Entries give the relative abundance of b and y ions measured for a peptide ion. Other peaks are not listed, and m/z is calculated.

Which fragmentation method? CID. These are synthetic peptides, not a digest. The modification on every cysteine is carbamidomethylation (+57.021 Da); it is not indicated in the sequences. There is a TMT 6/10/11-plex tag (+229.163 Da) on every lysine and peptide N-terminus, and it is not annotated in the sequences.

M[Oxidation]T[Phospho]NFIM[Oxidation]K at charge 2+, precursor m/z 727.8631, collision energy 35
mz 376.276 intens 12 "y1" | mz 377.206 intens 7 "b1" | mz 523.311 intens 14 "y2" | mz 558.220 intens 18 "b2" | mz 636.395 intens 14 "y3" | mz 672.263 intens 10 "b3" |
mz 783.464 intens 13 "y4" | mz 819.331 intens 11 "b4" | mz 897.507 intens 100 "y5" | mz 932.415 intens 11 "b5" | mz 1078.521 intens 3 "y6" | mz 1079.450 intens 10 "b6"

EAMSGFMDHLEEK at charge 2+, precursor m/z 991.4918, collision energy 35
mz 359.213 intens 3 "b1" | mz 376.276 intens 35 "y1" | mz 430.250 intens 12 "b2" | mz 500.269 intens 6 "y6^2" | mz 505.318 intens 21 "y2" | mz 561.290 intens 15 "b3" |
mz 618.273 intens 6 "b9^2" | mz 634.361 intens 24 "y3" | mz 648.322 intens 18 "b4" | mz 705.344 intens 6 "b5" | mz 711.350 intens 9 "y10^2" | mz 739.336 intens 9 "b11^2" |
mz 747.445 intens 24 "y4" | mz 776.870 intens 9 "y11^2" | mz 803.858 intens 6 "b12^2" | mz 812.389 intens 6 "y12^2" | mz 852.412 intens 24 "b6" | mz 884.504 intens 100 "y5" |
mz 999.531 intens 6 "y6" | mz 1098.480 intens 100 "b8" | mz 1130.571 intens 15 "y7" | mz 1235.539 intens 18 "b9" | mz 1277.640 intens 6 "y8" | mz 1334.661 intens 18 "y9" |
mz 1348.623 intens 15 "b10" | mz 1421.693 intens 9 "y10" | mz 1477.665 intens 9 "b11" | mz 1552.734 intens 12 "y11" | mz 1606.708 intens 12 "b12" | mz 1623.771 intens 12 "y12"

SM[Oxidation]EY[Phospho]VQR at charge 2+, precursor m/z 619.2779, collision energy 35
mz 175.119 intens 14 "y1" | mz 303.178 intens 17 "y2" | mz 317.202 intens 33 "b1" | mz 387.663 intens 1 "y5^2" | mz 402.246 intens 19 "y3" | mz 461.180 intens 5 "y6^2" |
mz 464.238 intens 18 "b2" | mz 593.280 intens 76 "b3" | mz 645.276 intens 96 "y4" | mz 774.318 intens 31 "y5" | mz 836.310 intens 40 "b4" | mz 921.354 intens 26 "y6" |
mz 935.378 intens 65 "b5" | mz 1063.437 intens 100 "b6"

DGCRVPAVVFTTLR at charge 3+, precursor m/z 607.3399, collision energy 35
mz 175.119 intens 5 "y1" | mz 288.203 intens 4 "y2" | mz 345.197 intens 34 "b1" | mz 359.679 intens 71 "b4^2" | mz 389.251 intens 5 "y3" | mz 402.219 intens 3 "b2" |
mz 409.213 intens 13 "b5^2" | mz 453.774 intens 2 "y8^2" | mz 457.739 intens 3 "b6^2" | mz 490.298 intens 11 "y4" | mz 493.258 intens 15 "b7^2" | mz 502.300 intens 8 "y9^2" |
mz 542.792 intens 29 "b8^2" | mz 551.835 intens 3 "y10^2" | mz 562.249 intens 13 "b3" | mz 592.326 intens 100 "b9^2" | mz 629.885 intens 5 "y11^2" | mz 637.367 intens 17 "y5" |
mz 665.861 intens 29 "b10^2" | mz 709.900 intens 3 "y12^2" | mz 716.384 intens 34 "b11^2" | mz 718.350 intens 4 "b4" | mz 736.435 intens 38 "y6" | mz 738.411 intens 82 "y13^2" |
mz 766.908 intens 34 "b12^2" | mz 817.419 intens 1 "b5" | mz 823.450 intens 22 "b13^2" | mz 835.504 intens 12 "y7" | mz 906.541 intens 5 "y8" | mz 985.509 intens 3 "b7" |
mz 1003.594 intens 40 "y9" | mz 1084.577 intens 3 "b8" | mz 1102.662 intens 13 "y10" | mz 1183.646 intens 1 "b9"

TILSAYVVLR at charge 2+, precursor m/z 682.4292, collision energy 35
mz 288.203 intens 6 "y2" | mz 331.218 intens 49 "b1" | mz 387.271 intens 3 "y3" | mz 404.240 intens 1 "y7^2" | mz 444.302 intens 61 "b2" | mz 486.340 intens 6 "y4" |
mz 557.386 intens 58 "b3" | mz 644.418 intens 42 "b4" | mz 649.403 intens 23 "y5" | mz 715.455 intens 58 "b5" | mz 720.440 intens 37 "y6" | mz 807.472 intens 100 "y7" |
mz 878.518 intens 85 "b6" | mz 920.556 intens 96 "y8" | mz 977.587 intens 82 "b7" | mz 1033.641 intens 74 "y9" | mz 1076.655 intens 83 "b8" | mz 1189.739 intens 52 "b9"

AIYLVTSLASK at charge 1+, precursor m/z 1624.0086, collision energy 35
mz 463.308 intens 8 "y2" | mz 534.345 intens 14 "y3" | mz 577.355 intens 39 "b3" | mz 647.429 intens 14 "y4" | mz 690.439 intens 79 "b4" | mz 734.461 intens 24 "y5" |
mz 789.507 intens 99 "b5" | mz 835.509 intens 42 "y6" | mz 890.555 intens 56 "b6" | mz 934.577 intens 24 "y7" | mz 977.587 intens 31 "b7" | mz 1047.661 intens 20 "y8" |
mz 1090.671 intens 18 "b8" | mz 1161.708 intens 100 "b9" | mz 1210.724 intens 37 "y9" | mz 1248.740 intens 34 "b10" | mz 1323.808 intens 25 "y10"